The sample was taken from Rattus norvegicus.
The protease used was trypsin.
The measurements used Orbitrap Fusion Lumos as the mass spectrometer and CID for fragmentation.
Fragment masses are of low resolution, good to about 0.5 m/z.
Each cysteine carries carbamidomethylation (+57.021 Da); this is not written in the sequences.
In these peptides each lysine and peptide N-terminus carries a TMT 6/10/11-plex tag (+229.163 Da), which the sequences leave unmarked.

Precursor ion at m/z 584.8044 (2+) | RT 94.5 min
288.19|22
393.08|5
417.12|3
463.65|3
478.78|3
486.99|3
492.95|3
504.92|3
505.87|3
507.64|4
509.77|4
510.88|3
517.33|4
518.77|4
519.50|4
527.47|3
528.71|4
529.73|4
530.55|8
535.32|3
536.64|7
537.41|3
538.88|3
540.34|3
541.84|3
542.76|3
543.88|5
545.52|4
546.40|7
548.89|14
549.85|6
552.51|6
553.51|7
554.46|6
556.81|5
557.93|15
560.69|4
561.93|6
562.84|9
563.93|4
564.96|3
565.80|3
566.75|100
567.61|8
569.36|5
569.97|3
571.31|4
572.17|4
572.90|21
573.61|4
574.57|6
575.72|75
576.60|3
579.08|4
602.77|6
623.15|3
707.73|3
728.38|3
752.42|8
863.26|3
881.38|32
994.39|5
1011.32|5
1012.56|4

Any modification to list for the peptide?
Modifications to report: none.

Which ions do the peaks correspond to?
mz,ion
288.19,y2
393.08,b1
417.12,y3
546.40,y4
575.72,precursor-H2O^2
752.42,b4
881.38,b5
994.39,b6

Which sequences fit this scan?
YTEEELR
Chance of being right: 99%
Competing matches: none close

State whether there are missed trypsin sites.
No missed cleavages.

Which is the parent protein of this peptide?
MIA SH3 domain ER export factor 3 (Mia3, A0ABK0LMS4), residues 108 to 114 (shared; other genes: 1).

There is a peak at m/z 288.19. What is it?
Identity of m/z 288.19: y2 - the last 2 residues (LR), charge 1+.

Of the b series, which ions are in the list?
b1, b4, b5 and b6.